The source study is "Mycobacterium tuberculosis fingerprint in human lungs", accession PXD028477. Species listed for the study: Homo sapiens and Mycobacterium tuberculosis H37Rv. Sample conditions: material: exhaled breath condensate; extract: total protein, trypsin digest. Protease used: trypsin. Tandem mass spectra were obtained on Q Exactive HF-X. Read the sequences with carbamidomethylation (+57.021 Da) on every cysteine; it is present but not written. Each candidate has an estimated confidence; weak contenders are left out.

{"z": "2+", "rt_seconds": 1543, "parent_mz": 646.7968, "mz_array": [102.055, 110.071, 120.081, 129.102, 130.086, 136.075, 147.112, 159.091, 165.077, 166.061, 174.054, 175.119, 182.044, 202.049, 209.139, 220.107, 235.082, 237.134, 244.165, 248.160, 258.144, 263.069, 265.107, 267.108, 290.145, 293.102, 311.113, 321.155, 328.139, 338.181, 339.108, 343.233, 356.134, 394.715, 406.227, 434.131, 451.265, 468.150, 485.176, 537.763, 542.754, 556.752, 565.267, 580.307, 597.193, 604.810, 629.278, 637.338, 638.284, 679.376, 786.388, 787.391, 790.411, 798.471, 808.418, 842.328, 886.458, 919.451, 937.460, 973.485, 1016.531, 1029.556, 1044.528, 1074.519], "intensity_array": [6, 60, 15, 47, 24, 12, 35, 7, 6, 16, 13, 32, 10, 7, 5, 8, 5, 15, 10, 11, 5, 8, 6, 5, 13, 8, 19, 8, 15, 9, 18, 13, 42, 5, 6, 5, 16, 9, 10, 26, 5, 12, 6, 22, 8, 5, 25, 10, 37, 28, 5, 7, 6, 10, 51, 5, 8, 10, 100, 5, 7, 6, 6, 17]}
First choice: W[+31.9898]HEEVEIYR
Match probability: 90%
Elemental formula: C58H81N15O19; Calculated monoisotopic mass: 1291.5833 Da; Cleavages seen: 8 of 8; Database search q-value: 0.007; Neutral mass: 1291.579 Da; Order taken from the database: none
Peak labels: 937.460: y7+; 110.071: immonium H; 808.418: y6+; 356.134: b2+; 638.284: precursor-NH3++; 175.119: y1+; 679.376: y5+; 537.763: y8++; 580.307: y4+; 1074.519: y8+; 451.265: y3+; 328.139: a2+; 136.075: immonium Y; 919.451: y7-H2O+; 485.176: b3+; 338.181: y2+; 321.155: y2-NH3+; 159.091: immonium W; 790.411: y6-H2O+; 102.055: immonium E; 267.108: HE internal; 842.328: b6+